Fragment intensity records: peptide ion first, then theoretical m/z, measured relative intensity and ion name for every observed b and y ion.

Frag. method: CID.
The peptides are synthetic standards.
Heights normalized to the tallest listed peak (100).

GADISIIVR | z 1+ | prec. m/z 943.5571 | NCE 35
500.355; I=1 = y4
557.293; I=2 = b6
587.388; I=2 = y5
670.377; I=3 = b7
700.472; I=100 = y6
769.445; I=1 = b8
815.499; I=4 = y7

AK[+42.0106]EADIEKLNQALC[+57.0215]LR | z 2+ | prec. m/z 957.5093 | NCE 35
288.203; I=3 = y2
371.193; I=15 = b3
442.230; I=4 = b4
448.234; I=18 = y3
464.243; I=1 = b8++
520.785; I=5 = b9++
557.257; I=20 = b5
558.321; I=8 = y9++
561.318; I=20 = y4
577.806; I=1 = b10++
622.843; I=5 = y10++
632.355; I=31 = y5
641.836; I=4 = b11++
670.341; I=18 = b6
679.385; I=11 = y11++
736.898; I=8 = y12++
760.413; I=31 = y6
772.417; I=25 = y13++
799.383; I=16 = b7
813.911; I=3 = b14++
836.938; I=23 = y14++
870.453; I=5 = b15++
874.456; I=100 = y7
921.991; I=9 = y15++
927.478; I=13 = b8
987.540; I=87 = y8
1040.562; I=29 = b9
1115.635; I=79 = y9
1154.605; I=15 = b10
1244.678; I=96 = y10
1282.664; I=13 = b11
1353.701; I=7 = b12
1357.762; I=56 = y11
1466.785; I=12 = b13
1472.789; I=20 = y12
1543.826; I=18 = y13
1626.816; I=2 = b14
1672.869; I=14 = y14
1739.900; I=16 = b15

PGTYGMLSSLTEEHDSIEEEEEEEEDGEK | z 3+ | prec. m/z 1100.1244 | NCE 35
333.177; I=13 = y3
419.193; I=5 = b4
448.204; I=13 = y4
476.214; I=3 = b5
482.691; I=6 = y8++
547.212; I=5 = y9++
577.246; I=11 = y5
607.254; I=15 = b6
676.255; I=6 = y11++
706.289; I=19 = y6
720.339; I=16 = b7
740.776; I=3 = y12++
752.343; I=15 = b14++
797.318; I=5 = y13++
807.371; I=19 = b8
809.856; I=39 = b15++
835.332; I=31 = y7
840.834; I=8 = y14++
853.372; I=26 = b16++
894.403; I=5 = b9
898.347; I=39 = y15++
909.914; I=23 = b17++
964.374; I=34 = y8
966.877; I=31 = y16++
974.436; I=40 = b18++
1007.487; I=19 = b10
1031.398; I=27 = y17++
1038.957; I=31 = b19++
1146.443; I=31 = y19++
1168.000; I=26 = b21++
1202.985; I=19 = y20++
1222.459; I=35 = y10
1232.521; I=29 = b22++
1237.577; I=19 = b12
1246.501; I=24 = y21++
1290.017; I=55 = y22++
1297.042; I=16 = b23++
1346.559; I=79 = y23++
1351.502; I=40 = y11
1361.563; I=18 = b24++
1366.620; I=19 = b13
1412.080; I=40 = y24++
1426.085; I=19 = b25++
1440.590; I=100 = y25++
1480.545; I=66 = y12
1483.598; I=77 = b26++
1503.678; I=6 = b14
1512.109; I=6 = b27++
1522.122; I=42 = y26++
1572.646; I=42 = y27++
1576.630; I=31 = b28++
1593.629; I=8 = y13
1618.705; I=8 = b15
1680.661; I=24 = y14
1705.737; I=2 = b16
1795.688; I=16 = y15
1818.821; I=5 = b17
1947.864; I=3 = b18

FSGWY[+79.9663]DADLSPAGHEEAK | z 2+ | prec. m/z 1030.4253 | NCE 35
347.193; I=2 = y3
476.235; I=3 = y4
478.208; I=3 = b4
577.278; I=1 = y11++
613.294; I=5 = y5
670.315; I=16 = y6
721.238; I=11 = b5
741.353; I=9 = y7
791.825; I=7 = y14++
792.811; I=5 = b14++
836.265; I=19 = b6
838.405; I=100 = y8
857.333; I=11 = b15++
884.864; I=16 = y15++
907.302; I=22 = b7
913.375; I=47 = y16++
921.854; I=6 = b16++
925.437; I=80 = y9
957.373; I=25 = b17++
1022.329; I=17 = b8
1038.521; I=27 = y10
1135.413; I=24 = b9
1153.548; I=26 = y11
1222.445; I=15 = b10
1224.585; I=30 = y12
1319.498; I=2 = b11
1339.612; I=18 = y13
1390.535; I=4 = b12
1447.557; I=1 = b13
1582.642; I=7 = y14
1584.615; I=6 = b14
1713.658; I=3 = b15
1825.743; I=1 = y16
1842.701; I=7 = b16
1913.738; I=2 = b17

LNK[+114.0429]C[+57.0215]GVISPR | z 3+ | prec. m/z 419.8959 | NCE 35
228.134; I=4 = b2
236.648; I=17 = y4++
272.172; I=9 = y2
286.182; I=3 = y5++
314.692; I=2 = y6++
315.655; I=4 = b4++
344.166; I=4 = b5++
359.204; I=46 = y3
393.700; I=65 = b6++
394.708; I=20 = y7++
450.242; I=17 = b7++
470.272; I=2 = b3
472.288; I=100 = y4
493.758; I=3 = b8++
515.777; I=9 = y8++
571.356; I=4 = y5
572.798; I=9 = y9++
628.378; I=5 = y6
630.303; I=4 = b4
687.324; I=3 = b5
786.393; I=13 = b6

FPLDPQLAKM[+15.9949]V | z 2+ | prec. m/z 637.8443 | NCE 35
245.128; I=6 = b2
265.122; I=13 = y2
358.213; I=5 = b3
393.217; I=11 = y3
401.728; I=5 = y7++
464.254; I=10 = y4
473.239; I=93 = b4
505.787; I=2 = b9++
515.784; I=1 = y9++
564.310; I=30 = y10++
570.292; I=5 = b5
577.338; I=5 = y5
579.305; I=15 = b10++
698.351; I=5 = b6
802.449; I=100 = y7
811.435; I=11 = b7
882.472; I=17 = b8
917.476; I=13 = y8
1010.567; I=38 = b9
1030.560; I=10 = y9
1127.613; I=1 = y10

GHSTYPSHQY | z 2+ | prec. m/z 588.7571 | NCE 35
182.081; I=1 = y1
195.088; I=39 = b2
282.120; I=16 = b3
310.140; I=14 = y2
365.661; I=1 = b7++
383.167; I=4 = b4
434.191; I=5 = b8++
447.199; I=12 = y3
491.717; I=1 = y8++
498.220; I=73 = b9++
534.231; I=8 = y4
546.231; I=42 = b5
560.246; I=4 = y9++
631.283; I=100 = y5
730.315; I=1 = b7
794.347; I=27 = y6
867.374; I=25 = b8
895.394; I=64 = y7
982.427; I=77 = y8

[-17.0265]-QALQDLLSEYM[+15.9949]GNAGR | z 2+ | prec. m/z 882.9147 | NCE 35
296.160; I=2 = b3
303.178; I=6 = y3
417.220; I=2 = y4
424.219; I=7 = b4
457.195; I=3 = y8++
474.242; I=20 = y5
539.246; I=41 = b5
557.253; I=2 = y10++
613.795; I=2 = y11++
621.277; I=18 = y6
652.330; I=72 = b6
671.309; I=1 = y12++
735.338; I=9 = y13++
765.414; I=73 = b7
784.341; I=44 = y7
791.880; I=5 = y14++
827.399; I=5 = y15++
852.446; I=17 = b8
913.383; I=23 = y8
981.489; I=5 = b9
1000.415; I=100 = y9
1113.499; I=34 = y10
1144.552; I=14 = b10
1226.583; I=4 = y11
1291.588; I=8 = b11
1341.610; I=6 = y12
1348.609; I=4 = b12
1462.652; I=6 = b13
1533.689; I=10 = b14
1590.710; I=2 = b15

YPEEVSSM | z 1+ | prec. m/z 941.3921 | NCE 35
390.166; I=10 = b3
519.209; I=39 = b4
552.233; I=3 = y5
618.277; I=100 = b5
681.276; I=2 = y6
705.309; I=33 = b6
778.329; I=17 = y7
792.341; I=28 = b7

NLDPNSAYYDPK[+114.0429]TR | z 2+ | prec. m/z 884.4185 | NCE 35
276.167; I=1 = y2
343.161; I=2 = b3
440.214; I=2 = b4
518.305; I=4 = y3
554.257; I=1 = b5
607.794; I=1 = y9++
615.357; I=84 = y4
641.289; I=4 = b6
664.815; I=2 = y10++
712.326; I=16 = b7
713.341; I=100 = y11++
730.384; I=22 = y5
770.855; I=29 = y12++
827.397; I=7 = y13++
875.389; I=11 = b8
893.448; I=22 = y6
1038.453; I=10 = b9
1056.511; I=37 = y7
1127.548; I=11 = y8
1153.480; I=22 = b10
1214.580; I=7 = y9
1250.532; I=1 = b11
1328.623; I=2 = y10
1425.676; I=18 = y11
1492.670; I=2 = b12
1540.703; I=3 = y12
1593.718; I=1 = b13

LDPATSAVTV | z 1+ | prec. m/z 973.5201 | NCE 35
498.256; I=2 = b5
577.319; I=2 = y6
585.288; I=2 = b6
656.325; I=18 = b7
745.409; I=17 = y8
755.393; I=100 = b8
856.441; I=37 = b9